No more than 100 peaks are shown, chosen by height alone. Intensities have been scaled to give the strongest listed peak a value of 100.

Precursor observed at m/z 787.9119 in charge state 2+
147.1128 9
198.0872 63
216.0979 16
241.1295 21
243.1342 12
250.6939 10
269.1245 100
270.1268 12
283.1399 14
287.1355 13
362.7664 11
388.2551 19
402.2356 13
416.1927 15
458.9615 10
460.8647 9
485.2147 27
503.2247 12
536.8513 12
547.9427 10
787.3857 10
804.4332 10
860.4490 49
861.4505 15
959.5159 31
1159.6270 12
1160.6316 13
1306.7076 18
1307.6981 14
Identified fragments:
- 147.1128: y1 +K
- 388.2551: y4 +AAV
- 860.4490: y10
- 959.5159: y11 +V
- 1159.6270: y13 +SL
- 1306.7076: y14 +F
- 198.0872: b2 +[Delta:H(2)C(2)]-NG
- 269.1245: b3 +A
- 416.1927: b4 +F
- 503.2247: b5 +S
- 485.2147: b5-H2O
- 241.1295: a3
- 270.1268: b3 iso1
- 861.4505: y10 iso1
- 1160.6316: y13 iso1
Candidate: [Delta:H(2)C(2)]-NGAFSLVGGGDSVAAVK
How sure: 90%
Other candidates: -
Explained intensity: 72%; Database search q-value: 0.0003; Order taken from the database: N1-G2, G8-V13, A14-V16

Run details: Sampled organism(s): Flavobacterium johnsoniae UW101. Recorded for this sample: strain: UW101; extract: SDS-PAGE gel bands, trypsin digest. Digestion was done with trypsin. Instrument: Orbitrap Fusion Lumos.